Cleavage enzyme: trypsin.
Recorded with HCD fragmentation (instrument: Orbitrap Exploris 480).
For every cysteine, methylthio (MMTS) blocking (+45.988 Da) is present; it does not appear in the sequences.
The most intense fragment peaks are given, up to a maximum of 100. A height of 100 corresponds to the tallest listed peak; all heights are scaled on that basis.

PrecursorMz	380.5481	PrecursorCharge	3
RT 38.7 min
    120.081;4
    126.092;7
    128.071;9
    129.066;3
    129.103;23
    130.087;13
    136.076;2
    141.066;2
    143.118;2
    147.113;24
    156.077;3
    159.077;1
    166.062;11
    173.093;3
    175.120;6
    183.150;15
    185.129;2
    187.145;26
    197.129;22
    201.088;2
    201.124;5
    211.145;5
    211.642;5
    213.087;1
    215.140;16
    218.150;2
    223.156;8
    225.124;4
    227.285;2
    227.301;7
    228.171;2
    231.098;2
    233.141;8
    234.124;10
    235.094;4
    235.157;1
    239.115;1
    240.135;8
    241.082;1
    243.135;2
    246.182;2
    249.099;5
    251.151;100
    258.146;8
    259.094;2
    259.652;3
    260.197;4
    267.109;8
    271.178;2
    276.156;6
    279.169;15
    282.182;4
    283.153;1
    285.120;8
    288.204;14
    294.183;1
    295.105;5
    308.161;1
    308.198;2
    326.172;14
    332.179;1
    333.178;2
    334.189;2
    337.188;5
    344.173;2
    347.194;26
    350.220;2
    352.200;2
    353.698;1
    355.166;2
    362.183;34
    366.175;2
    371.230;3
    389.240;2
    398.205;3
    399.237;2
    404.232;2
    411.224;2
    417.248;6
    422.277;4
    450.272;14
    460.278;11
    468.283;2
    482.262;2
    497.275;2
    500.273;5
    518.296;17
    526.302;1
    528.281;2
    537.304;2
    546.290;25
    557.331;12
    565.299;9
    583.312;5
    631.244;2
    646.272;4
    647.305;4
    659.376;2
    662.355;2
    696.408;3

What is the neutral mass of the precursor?
The value is 1138.622 Da, the product of (m/z − 1.00728) and 3.

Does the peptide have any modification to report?
No modifications to list.

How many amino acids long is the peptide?
10 residues in total.

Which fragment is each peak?
y1+ 147.113 | y2+ 276.156 | y3+ 347.194 | y4+ 460.278 | y5+ 557.331 | y5++ 279.169 | b2+ 258.146 | b4+ 468.283 | b5+ 583.312 | y1-H2O+ 129.103 | y1-NH3+ 130.087 | b2-H2O+ 240.135 | b3-H2O+ 337.188 | b4-H2O+ 450.272 | b5-H2O+ 565.299 | b5-H2O++ 283.153 | b6-H2O+ 662.355 | internal PIA 282.182 | internal PLD 326.172 | internal PIAE 411.224

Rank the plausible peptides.
1. EKPLDPIAEK (confidence 0.99)

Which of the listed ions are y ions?
y1, y2, y3, y4 and y5.

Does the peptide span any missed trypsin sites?
It has none.

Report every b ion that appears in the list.
b2, b4 and b5.